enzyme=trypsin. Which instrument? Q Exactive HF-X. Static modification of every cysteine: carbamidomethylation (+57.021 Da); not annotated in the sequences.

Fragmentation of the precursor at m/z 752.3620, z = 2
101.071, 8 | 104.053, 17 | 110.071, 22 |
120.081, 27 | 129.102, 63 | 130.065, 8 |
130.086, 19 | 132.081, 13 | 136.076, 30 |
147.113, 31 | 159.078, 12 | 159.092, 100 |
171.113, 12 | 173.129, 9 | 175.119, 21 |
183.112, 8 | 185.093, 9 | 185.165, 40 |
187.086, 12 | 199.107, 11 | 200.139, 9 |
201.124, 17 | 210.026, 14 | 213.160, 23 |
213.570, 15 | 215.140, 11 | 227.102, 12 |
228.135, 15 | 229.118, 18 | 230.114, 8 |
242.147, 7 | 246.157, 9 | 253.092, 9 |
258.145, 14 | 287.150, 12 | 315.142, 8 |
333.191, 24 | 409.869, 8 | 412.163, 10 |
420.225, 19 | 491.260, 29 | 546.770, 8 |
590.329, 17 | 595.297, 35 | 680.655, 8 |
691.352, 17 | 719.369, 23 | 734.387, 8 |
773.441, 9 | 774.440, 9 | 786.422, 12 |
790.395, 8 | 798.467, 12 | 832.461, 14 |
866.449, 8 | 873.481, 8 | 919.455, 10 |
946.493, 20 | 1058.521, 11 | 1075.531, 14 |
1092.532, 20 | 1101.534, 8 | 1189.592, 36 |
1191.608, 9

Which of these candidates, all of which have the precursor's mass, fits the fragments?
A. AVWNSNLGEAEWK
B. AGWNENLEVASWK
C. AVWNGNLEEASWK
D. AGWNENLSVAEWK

The answer is B. b and y ions matched: 3 for A, 12 for B, 5 for C and 9 for D.

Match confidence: almost certain
Ions assigned: 101.071: a2, 129.102: y1-18, 130.086: y1-17, 147.113: y1, 159.092: imm(W), 258.145: VAS internal, 287.150: a3, 315.142: b3, 333.191: y2, 412.163: b4-17, 420.225: y3, 491.260: y4, 590.329: y5, 595.297: y10^2, 719.369: y6, 832.461: y7, 946.493: y8, 1058.521: y9-17, 1075.531: y9, 1189.592: y10